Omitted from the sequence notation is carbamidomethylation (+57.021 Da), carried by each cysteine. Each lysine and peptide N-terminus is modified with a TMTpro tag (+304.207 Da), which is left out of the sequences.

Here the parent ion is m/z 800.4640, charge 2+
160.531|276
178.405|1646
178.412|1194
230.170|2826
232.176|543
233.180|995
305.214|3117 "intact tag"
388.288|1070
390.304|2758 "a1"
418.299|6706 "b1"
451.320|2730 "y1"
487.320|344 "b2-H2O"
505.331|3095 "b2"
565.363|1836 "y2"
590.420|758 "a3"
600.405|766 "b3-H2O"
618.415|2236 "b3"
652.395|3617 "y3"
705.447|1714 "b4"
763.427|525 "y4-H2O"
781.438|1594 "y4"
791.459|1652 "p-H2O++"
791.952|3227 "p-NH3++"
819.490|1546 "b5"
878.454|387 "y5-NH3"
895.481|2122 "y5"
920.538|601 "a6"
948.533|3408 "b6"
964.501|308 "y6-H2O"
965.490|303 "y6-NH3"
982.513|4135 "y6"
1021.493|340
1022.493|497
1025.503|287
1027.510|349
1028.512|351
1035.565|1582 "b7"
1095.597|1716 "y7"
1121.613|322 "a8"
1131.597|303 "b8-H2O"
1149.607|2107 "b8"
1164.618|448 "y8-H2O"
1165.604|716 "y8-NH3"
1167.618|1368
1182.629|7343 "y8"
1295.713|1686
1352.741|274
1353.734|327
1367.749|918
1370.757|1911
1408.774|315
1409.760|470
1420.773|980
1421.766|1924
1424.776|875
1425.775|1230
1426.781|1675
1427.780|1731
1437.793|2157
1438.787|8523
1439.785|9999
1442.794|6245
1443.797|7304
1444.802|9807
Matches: {"ISLSNESNK": "99%"}
Modified residues: only the fixed ones | Molecular formula: C56[13C]14H120N14[15N]4O23 | Mass error: +0.6 ppm | Protein: Glycogen phosphorylase, liver form (PYGL, P06737) | Protein positions: 835-843 | Protein's organism: Homo sapiens | Measured neutral mass: 1598.913 Da | Stretches of unproven order: none

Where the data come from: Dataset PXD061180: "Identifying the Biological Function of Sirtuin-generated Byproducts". The sample was taken from Homo sapiens. Recorded for this sample: strain: HCT116; material: cell lysate; extract: soluble fraction after 48-58 °C heat gradient; multiplexed treatments: water control, O-acetyl-ADP-ribose, ADP-ribose, nicotinamide, NAD, AMP (1 mM each). The enzyme used for digestion was trypsin. Acquisition details: instrument Orbitrap Fusion Lumos, fragmentation HCD.